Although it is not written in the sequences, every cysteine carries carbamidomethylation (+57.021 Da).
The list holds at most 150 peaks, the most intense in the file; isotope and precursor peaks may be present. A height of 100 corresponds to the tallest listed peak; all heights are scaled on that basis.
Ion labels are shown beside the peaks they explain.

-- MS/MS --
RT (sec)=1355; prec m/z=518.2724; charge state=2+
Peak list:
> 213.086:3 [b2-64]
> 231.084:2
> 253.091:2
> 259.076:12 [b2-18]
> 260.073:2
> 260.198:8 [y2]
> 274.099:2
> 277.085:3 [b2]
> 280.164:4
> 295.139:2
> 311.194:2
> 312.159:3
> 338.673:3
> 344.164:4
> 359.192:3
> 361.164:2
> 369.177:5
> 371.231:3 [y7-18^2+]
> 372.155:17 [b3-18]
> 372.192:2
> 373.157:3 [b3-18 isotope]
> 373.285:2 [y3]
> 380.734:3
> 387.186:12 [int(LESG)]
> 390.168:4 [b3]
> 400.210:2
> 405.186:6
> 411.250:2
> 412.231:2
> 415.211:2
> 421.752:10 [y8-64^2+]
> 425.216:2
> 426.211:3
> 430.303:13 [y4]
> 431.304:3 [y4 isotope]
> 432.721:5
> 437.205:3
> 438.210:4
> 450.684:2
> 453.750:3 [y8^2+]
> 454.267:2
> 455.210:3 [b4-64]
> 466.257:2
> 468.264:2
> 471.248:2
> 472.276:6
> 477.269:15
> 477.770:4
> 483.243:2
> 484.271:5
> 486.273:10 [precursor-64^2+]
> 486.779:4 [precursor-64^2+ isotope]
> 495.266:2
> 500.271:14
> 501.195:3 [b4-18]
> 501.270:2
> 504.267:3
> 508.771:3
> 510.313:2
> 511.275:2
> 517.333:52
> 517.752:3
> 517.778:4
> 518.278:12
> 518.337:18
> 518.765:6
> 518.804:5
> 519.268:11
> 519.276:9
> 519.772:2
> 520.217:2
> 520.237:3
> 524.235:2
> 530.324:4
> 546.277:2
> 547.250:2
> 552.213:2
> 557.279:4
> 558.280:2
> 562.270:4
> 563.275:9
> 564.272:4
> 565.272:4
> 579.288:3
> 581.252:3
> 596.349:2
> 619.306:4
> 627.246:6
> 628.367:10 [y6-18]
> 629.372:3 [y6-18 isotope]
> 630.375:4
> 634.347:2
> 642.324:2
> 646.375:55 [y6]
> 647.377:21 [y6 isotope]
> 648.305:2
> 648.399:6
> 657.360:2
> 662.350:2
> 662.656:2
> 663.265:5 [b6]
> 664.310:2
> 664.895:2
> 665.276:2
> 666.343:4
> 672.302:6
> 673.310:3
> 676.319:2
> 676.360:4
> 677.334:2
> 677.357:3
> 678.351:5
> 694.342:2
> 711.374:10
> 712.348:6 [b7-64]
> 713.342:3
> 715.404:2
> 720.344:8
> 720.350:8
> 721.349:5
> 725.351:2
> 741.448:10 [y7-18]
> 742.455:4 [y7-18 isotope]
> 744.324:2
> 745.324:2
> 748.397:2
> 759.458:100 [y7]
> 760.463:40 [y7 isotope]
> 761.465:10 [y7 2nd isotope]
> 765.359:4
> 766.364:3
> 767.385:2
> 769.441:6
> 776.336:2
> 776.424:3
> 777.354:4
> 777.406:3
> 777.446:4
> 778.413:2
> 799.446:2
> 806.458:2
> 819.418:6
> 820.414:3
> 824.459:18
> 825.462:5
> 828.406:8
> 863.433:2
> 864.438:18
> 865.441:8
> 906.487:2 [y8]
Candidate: EM[+15.9949]LESGIIK
Reliability: 0.99
Chemical formula: C44H78N10O16S
Precursor mass error: -1.5 ppm
Intensity explained: 42%
Bond coverage: 6 of 8
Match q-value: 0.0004
Measured neutral mass: 1034.530 Da
Order taken from the database: E4-S5, I8-K9

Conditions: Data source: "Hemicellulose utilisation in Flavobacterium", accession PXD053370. Derived from Flavobacterium sp. F52. Experimental condition: material: whole cells; medium: minimal A medium with glucose. Protein cleavage by trypsin. Recorded on Orbitrap Fusion.